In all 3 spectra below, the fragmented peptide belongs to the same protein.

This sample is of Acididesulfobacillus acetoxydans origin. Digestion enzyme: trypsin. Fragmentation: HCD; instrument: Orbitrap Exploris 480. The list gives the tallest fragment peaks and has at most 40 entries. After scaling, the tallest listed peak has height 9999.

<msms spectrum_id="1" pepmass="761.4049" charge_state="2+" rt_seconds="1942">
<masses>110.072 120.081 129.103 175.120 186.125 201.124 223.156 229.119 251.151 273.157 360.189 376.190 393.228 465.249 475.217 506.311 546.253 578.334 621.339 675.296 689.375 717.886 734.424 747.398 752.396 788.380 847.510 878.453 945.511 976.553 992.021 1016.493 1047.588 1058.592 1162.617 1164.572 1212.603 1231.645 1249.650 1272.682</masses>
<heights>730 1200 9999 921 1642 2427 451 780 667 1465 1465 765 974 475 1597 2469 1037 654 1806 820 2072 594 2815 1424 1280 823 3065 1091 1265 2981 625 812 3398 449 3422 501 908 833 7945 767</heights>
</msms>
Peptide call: SGKSDAELLDIFAR (high)
Assignments: 120.081 Imm-F, 175.120 y1, 186.125 int(GK), 201.124 int(LD-CO), 229.119 int(LD), 273.157 b3, 360.189 b4, 376.190 int(DIF), 393.228 y3, 475.217 b5, 506.311 y4, 546.253 b6, 621.339 y5, 675.296 b7, 689.375 y12++, 717.886 y13++, 734.424 y6, 752.396 precursor-H2O++, 788.380 b8, 847.510 y7, 976.553 y8, 1016.493 b10, 1047.588 y9, 1162.617 y10, 1231.645 y11-H2O, 1249.650 y11
Likely also present: HLDVLPGDVSVMLK (2+, m/z 761.92): 251.151 b2, 465.249 b4, 578.334 b5, 945.511 y9, 1058.592 y10

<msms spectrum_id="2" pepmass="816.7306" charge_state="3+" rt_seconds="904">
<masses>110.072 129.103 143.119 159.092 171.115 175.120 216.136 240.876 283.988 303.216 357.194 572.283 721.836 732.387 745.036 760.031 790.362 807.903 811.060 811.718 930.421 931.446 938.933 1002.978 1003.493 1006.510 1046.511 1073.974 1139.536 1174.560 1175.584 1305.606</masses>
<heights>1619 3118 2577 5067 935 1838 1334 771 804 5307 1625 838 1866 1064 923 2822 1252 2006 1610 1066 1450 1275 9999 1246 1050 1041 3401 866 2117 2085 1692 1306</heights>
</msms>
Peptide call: AVWSKPAEHHMNEQAWQDKR (high)
Assignments: 110.072 Imm-H, 143.119 a2, 159.092 Imm-W, 171.115 b2, 175.120 y1, 216.136 int(SK), 303.216 y2, 357.194 b3, 572.283 b10++, 721.836 y11++, 732.387 y5, 760.031 y18+++, 790.362 y12++, 811.060 precursor-NH3+++, 930.421 y15-NH3++, 938.933 y15++, 1002.978 y16++, 1006.510 b9, 1046.511 y17++, 1139.536 y18++, 1174.560 y9, 1305.606 y10

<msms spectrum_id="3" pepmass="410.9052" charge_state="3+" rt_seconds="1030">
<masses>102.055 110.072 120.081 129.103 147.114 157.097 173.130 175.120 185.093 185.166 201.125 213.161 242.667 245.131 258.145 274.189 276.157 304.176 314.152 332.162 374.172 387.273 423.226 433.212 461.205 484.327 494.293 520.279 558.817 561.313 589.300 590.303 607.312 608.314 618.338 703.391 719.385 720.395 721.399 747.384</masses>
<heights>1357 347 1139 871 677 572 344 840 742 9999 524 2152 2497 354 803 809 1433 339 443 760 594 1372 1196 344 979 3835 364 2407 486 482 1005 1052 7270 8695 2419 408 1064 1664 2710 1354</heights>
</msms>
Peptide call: FRVTGGEPLVR (high)
Assignments: 102.055 Imm-E, 120.081 Imm-F, 175.120 y1, 242.667 y4++, 258.145 int(VTG), 274.189 y2, 304.176 b2, 387.273 y3, 484.327 y4, 561.313 b5, 618.338 b6, 719.385 a7, 747.384 b7
Likely also present: VISPFEK (2+, m/z 410.24): 147.114 y1, 213.161 b2, 276.157 y2, 423.226 y3, 520.279 y4, 607.312 y5, 720.395 y6

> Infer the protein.
GTP 3',8-cyclase (moaA, A0A8S0X4F2).

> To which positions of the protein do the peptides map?
FRVTGGEPLVR (62-72), SGKSDAELLDIFAR (283-296), AVWSKPAEHHMNEQAWQDKR (297-316).

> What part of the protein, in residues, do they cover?
14% of the sequence (45 out of 323 residues).